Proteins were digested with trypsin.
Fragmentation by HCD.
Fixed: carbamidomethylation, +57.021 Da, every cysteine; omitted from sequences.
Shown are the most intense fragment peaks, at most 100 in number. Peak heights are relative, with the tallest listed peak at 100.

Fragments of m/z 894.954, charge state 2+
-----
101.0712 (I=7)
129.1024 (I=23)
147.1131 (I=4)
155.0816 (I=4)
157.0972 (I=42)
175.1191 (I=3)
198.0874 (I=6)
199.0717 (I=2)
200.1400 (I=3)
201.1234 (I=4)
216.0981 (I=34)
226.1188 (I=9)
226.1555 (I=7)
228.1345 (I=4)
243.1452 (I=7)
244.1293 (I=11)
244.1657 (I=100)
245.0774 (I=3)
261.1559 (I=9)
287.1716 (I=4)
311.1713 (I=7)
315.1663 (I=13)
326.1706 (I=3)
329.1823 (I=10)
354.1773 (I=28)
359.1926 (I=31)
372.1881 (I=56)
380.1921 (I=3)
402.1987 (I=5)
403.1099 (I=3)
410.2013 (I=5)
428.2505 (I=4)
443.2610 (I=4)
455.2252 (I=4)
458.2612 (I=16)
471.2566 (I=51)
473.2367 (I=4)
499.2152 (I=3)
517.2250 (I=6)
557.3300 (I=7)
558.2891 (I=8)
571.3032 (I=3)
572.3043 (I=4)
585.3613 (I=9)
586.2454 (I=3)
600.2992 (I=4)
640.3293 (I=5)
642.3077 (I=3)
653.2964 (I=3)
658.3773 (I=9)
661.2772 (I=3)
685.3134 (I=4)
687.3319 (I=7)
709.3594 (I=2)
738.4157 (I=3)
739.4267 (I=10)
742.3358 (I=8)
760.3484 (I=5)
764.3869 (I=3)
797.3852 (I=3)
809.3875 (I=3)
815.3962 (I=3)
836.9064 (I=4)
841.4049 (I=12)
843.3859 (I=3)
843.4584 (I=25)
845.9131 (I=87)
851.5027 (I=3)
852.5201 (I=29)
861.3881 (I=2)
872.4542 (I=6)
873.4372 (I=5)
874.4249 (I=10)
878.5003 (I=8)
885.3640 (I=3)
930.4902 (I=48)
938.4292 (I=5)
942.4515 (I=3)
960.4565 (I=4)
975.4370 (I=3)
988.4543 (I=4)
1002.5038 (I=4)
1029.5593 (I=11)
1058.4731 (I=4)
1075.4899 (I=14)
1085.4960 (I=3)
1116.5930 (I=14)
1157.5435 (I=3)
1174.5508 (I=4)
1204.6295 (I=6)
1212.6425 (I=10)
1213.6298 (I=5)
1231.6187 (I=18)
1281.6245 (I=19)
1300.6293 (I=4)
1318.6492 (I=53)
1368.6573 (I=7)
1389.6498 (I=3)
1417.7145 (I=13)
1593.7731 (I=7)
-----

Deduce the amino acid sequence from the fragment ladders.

Precursor m/z = 894.954, charge = 2+, neutral mass = 1787.893 Da.

Stepping through the y ions from the C-terminus, beginning from water plus a proton (19.018):
y1 147.1131: +128.0953 = K
y2 244.1657: +97.0526 = P
y3 359.1926: +115.0269 = D
y4 458.2612: +99.0686 = V
y5 557.3300: +99.0688 = V
y6 658.3773: +101.0473 = T
y8 843.4584: +185.0811 = maybe A + N, or G + Q; order not shown
y9 930.4902: +87.0318 = S
y10 1029.5593: +99.0691 = V
y11 1116.5930: +87.0337 = S
y12 1231.6187: +115.0257 = D
y13 1318.6492: +87.0305 = S
y14 1417.7145: +99.0653 = V
Last y ion to whole peptide (MH+): 371.19 = unidentified residues

The b ladder begins at 1.007 (a proton) and is read from the N-terminus:
b 157.0972: +156.0899 = maybe R, or G + V; order not shown
b 244.1293: +87.0321 = S
b 372.1881: +128.0588 = Q
b 471.2566: +99.0685 = V
b 558.2891: +87.0325 = S
b 760.3484: +202.0593 = maybe A + M, or D + S; order not shown

The steps fix [gap 156.0899]SQVSDSVS[gap 185.0811]TVVDPK, where a mass stands for residues that they leave open.

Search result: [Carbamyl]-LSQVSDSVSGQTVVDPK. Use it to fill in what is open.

[Carbamyl]-L weighs 156.090, for the gap of 156.0899.
GQ weighs 185.080, for the gap of 185.0811.
Calculated mass 1787.890 Da; observed 1787.893 Da.

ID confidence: very strong
Explained peaks: 101.0712: imm(Q), 129.1024: a1, 147.1131: y1, 157.0972: b1, 198.0874: int. SQ-H2O, 200.1400: int. QV-CO, 201.1234: int. TV, 216.0981: int. SQ, 226.1188: b2-H2O, 226.1555: y2-H2O, 228.1345: int. QV, 244.1293: b2, 244.1657: y2, 311.1713: int. QTV-H2O, 315.1663: int. SQV, 329.1823: int. QTV, 354.1773: b3-H2O, 359.1926: y3, 372.1881: b3, 402.1987: int. SQVS, 428.2505: int. QTVV, 443.2610: a4, 458.2612: y4, 471.2566: b4, 557.3300: y5, 558.2891: b5, 658.3773: y6, 709.3594: y14++, 742.3358: b7-H2O, 760.3484: b7, 764.3869: y15-H2O++, 841.4049: b8-H2O, 843.4584: y8, 930.4902: y9, 1029.5593: y10, 1116.5930: y11, 1231.6187: y12, 1300.6293: y13-H2O, 1318.6492: y13, 1417.7145: y14